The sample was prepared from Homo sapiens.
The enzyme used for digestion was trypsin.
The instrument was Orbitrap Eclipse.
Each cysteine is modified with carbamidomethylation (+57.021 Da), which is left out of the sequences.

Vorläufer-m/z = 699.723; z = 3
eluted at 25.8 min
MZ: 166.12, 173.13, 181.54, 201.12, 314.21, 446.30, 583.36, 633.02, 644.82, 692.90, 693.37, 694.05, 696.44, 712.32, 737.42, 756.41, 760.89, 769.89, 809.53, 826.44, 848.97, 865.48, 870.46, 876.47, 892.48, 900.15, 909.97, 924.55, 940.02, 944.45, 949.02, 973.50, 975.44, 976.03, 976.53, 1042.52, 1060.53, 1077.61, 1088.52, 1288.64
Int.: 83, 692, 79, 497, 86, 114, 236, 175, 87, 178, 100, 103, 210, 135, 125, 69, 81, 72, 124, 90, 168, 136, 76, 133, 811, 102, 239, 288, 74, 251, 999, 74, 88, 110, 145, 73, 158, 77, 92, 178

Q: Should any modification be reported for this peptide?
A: Modifications to report: none.

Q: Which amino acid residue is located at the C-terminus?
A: Lysine, K.

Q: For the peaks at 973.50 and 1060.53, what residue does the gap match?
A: It works out to 87.03, which fits serine (S) (residue mass 87.03).

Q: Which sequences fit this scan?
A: SLLSTDREASIDILHSIVK [almost certain]

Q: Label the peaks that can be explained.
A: 173.13: a2; 201.12: b2; 314.21: b3; 446.30: y4; 583.36: y5; 633.02: y17 3+; 644.82: b12 2+; 694.05: p-NH3 3+; 696.44: y6; 809.53: y7; 826.44: b15 2+; 848.97: y15 2+; 892.48: y16 2+; 924.55: y8; 940.02: y17-H2O 2+; 949.02: y17 2+; 973.50: b9; 976.03: b18 2+; 976.53: b18 2+ 13C; 1042.52: b10-H2O; 1060.53: b10; 1288.64: b12